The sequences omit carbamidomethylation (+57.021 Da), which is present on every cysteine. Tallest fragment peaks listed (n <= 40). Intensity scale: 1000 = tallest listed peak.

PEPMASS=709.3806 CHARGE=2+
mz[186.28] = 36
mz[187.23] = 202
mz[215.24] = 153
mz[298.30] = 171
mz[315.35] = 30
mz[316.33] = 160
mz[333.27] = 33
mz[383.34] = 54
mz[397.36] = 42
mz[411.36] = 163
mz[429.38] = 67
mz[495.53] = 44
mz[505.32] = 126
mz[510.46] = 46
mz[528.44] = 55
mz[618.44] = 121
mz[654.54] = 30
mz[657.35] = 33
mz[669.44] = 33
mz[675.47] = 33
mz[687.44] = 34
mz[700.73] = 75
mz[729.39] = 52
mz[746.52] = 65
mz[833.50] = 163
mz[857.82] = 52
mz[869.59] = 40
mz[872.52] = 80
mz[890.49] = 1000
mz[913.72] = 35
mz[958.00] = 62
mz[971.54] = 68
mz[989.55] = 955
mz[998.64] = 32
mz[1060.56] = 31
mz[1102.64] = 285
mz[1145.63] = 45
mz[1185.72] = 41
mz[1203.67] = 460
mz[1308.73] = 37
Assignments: y2-H2O 186.28, a2 or y2-NH3 187.23, b2 215.24, b3-H2O 298.30, y3-H2O 315.35, b3 316.33, y3 333.27, b4-H2O 411.36, b4 429.38, y10(2+) 495.53, y5 505.32, b5-H2O 510.46, b5 528.44, y6 618.44, b7-H2O 654.54, y7-NH3 729.39, y7 746.52, y8 833.50, y9-H2O 872.52, y9 890.49, b9 913.72, y10-H2O 971.54, y10 989.55, y11 1102.64, y12-H2O 1185.72, y12 1203.67
Putative IDs: {"TLTIVGSQLGDEGK": "99%"}
Modified residues: none
Precursor mass error: +0.4 ppm
Share of listed intensity explained: 89%
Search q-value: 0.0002
Order not shown by the fragments: T1-L2, G10-D11, E12-K14

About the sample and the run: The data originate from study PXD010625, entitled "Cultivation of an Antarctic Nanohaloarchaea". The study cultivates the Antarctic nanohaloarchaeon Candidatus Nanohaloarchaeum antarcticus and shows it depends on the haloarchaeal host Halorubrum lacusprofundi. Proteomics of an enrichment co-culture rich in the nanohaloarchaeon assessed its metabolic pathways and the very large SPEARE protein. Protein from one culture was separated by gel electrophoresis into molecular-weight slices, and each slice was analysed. The sample: run type: fraction series; organism: Candidatus Nanohaloarchaeum antarcticus with Halorubrum lacusprofundi (enrichment co-culture); material: cells (whole cell protein extract); extract: SDS-PAGE gel slice, in-gel trypsin digest; fraction: gel slice 52-95 kDa. Digest: trypsin. Acquisition instrument: Orbitrap Fusion Lumos. The fragment scans are low resolution (about ±0.5 m/z).